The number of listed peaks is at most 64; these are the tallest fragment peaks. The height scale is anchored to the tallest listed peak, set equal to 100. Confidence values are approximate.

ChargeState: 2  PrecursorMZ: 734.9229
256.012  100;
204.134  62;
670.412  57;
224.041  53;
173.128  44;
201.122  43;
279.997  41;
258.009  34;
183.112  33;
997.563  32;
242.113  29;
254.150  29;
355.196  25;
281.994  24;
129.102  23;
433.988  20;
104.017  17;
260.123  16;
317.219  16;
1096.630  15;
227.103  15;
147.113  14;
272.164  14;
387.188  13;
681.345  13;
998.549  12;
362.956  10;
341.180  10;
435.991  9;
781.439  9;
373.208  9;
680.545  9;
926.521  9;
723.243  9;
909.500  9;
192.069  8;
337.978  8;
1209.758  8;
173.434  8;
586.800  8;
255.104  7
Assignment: LSATVAQQPE(+14.02)LIGK [0.85]
Mods: methylation on E10
Formula: C65H113N17O21
Monoisotopic mass: 1467.8297 Da
Precursor error: +1.1 ppm
Explained intensity: 53%
Source protein: Ribose import binding protein RbsB (rbsB, P36949)
Position in protein: 263-276
Taxon: Bacillus subtilis
Order not fixed by the main ion series: L1-S2, P9-L11
Matched peaks:
129.102,y1-H2O
147.113,y1
173.128,a2
183.112,b2-H2O
201.122,b2
204.134,y2
242.113,internal SAT-H2O
254.150,b3-H2O
260.123,internal SAT
272.164,b3
317.219,y3
355.196,b4-H2O
373.208,b4
670.412,y6
781.439,y7-NH3
909.500,y8-NH3
926.521,y8
997.563,y9
1096.630,y10

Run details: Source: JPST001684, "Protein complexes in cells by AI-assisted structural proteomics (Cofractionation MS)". Origin (species): Bacillus subtilis subsp. subtilis str. 168. Peptides were generated by digestion with trypsin. Spectra were acquired on Q Exactive.